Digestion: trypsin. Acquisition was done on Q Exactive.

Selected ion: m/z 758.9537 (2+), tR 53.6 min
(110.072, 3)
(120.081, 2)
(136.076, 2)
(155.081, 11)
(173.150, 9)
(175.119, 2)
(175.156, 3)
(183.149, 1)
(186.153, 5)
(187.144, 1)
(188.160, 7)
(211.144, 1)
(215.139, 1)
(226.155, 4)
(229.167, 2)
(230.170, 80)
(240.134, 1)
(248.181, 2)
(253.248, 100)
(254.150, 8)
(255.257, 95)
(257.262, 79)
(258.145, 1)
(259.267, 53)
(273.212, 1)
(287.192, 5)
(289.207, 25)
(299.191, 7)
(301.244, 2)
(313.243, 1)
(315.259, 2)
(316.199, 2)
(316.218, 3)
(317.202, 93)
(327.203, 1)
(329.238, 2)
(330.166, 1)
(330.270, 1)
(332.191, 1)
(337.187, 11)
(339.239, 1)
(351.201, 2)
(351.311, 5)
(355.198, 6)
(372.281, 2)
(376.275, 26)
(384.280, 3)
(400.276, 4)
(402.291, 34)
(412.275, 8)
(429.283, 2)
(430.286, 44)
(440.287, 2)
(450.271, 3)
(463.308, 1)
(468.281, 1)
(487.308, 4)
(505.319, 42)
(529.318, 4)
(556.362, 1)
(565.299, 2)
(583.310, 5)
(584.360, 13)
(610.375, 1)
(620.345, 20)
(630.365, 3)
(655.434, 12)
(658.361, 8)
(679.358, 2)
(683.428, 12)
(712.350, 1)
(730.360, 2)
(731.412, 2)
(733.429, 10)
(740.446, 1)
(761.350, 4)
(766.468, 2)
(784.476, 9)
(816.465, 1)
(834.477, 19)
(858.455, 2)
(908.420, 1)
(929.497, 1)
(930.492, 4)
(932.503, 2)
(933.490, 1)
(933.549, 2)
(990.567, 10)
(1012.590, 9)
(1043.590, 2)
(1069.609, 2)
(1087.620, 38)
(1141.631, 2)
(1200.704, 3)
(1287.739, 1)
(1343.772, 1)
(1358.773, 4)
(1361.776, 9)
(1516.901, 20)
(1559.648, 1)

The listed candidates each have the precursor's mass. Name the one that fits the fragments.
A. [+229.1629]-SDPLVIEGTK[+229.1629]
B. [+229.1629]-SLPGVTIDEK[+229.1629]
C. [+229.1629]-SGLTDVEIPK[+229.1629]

Choice B, [+229.1629]-SLPGVTIDEK[+229.1629]. b and y ions matched to peaks: 4 for A, 16 for B and 5 for C.

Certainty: 99%
Ions assigned: 376.275: y_1; 505.319: y_2; 620.345: y_3; 733.429: y_4; 834.477: y_5; 933.549: y_6; 990.567: y_7; 1087.620: y_8; 1200.704: y_9; 317.202: b_1; 430.286: b_2; 584.360: b_4; 683.428: b_5; 784.476: b_6; 1012.590: b_8; 1141.631: b_9; 487.308: y_2-H2O; 816.465: y_5-H2O; 1069.609: y_8-H2O; 412.275: b_2-H2O; 766.468: b_6-H2O; 289.207: a_1; 402.291: a_2; 556.362: a_4; 655.434: a_5; 1516.901: precursor; 155.081: int PG; 183.149: int LP-CO; 187.144: int TI-CO; 211.144: int LP; 215.139: int TI; 240.134: int GVT-H2O; 254.150: int PGV; 258.145: int GVT; 330.166: int TID; 355.198: int PGVT; 468.281: int PGVTI; 583.310: int PGVTID; 230.170: cleaved tag